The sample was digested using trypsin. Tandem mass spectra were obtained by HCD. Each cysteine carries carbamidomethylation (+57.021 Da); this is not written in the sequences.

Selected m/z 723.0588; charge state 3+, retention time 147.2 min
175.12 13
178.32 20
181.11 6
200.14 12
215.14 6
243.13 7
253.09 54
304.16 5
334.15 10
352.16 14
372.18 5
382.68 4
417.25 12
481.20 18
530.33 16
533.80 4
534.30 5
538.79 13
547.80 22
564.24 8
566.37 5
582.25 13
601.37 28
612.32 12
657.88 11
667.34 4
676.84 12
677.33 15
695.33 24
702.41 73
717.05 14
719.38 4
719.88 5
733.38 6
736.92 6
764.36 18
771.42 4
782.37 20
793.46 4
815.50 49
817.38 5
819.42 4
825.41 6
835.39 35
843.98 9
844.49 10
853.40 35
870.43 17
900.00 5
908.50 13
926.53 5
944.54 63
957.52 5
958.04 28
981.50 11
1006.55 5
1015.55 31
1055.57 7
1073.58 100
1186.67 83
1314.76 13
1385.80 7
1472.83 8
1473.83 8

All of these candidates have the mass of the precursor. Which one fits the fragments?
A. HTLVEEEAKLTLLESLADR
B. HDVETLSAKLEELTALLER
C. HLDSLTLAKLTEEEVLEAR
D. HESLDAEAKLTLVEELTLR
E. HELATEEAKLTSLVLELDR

Selected: B, HDVETLSAKLEELTALLER.

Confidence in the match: 0.99
Fragment ions: 175.12 = y_1, 200.14 = int(AK), 215.14 = int(TL), 243.13 = int(LE), 253.09 = b_2, 304.16 = y_2, 334.15 = b_3-H2O, 352.16 = b_3, 372.18 = int(LEE), 382.68 = b_7-H2O 2+, 417.25 = y_3, 481.20 = b_4, 530.33 = y_4, 538.79 = b_10-H2O 2+, 547.80 = b_10 2+, 564.24 = b_5-H2O, 582.25 = b_5, 601.37 = y_5, 612.32 = b_11 2+, 657.88 = y_11 2+, 667.34 = a_6, 676.84 = b_12 2+, 677.33 = b_6-H2O, 695.33 = b_6, 702.41 = y_6, 717.05 = precursor-H2O 3+, 733.38 = b_13 2+, 736.92 = y_13 2+, 764.36 = b_7-H2O, 782.37 = b_7, 793.46 = y_14 2+, 815.50 = y_7, 819.42 = b_15 2+, 825.41 = a_8, 835.39 = b_8-H2O, 843.98 = y_15 2+, 844.49 = y_15 2+ 13C, 853.40 = b_8, 908.50 = y_16 2+, 926.53 = y_8-H2O, 944.54 = y_8, 958.04 = y_17 2+, 981.50 = b_9, 1006.55 = y_18-H2O 2+, 1015.55 = y_18 2+, 1055.57 = y_9-H2O, 1073.58 = y_9, 1186.67 = y_10, 1314.76 = y_11, 1385.80 = y_12, 1472.83 = y_13, 1473.83 = y_13 13C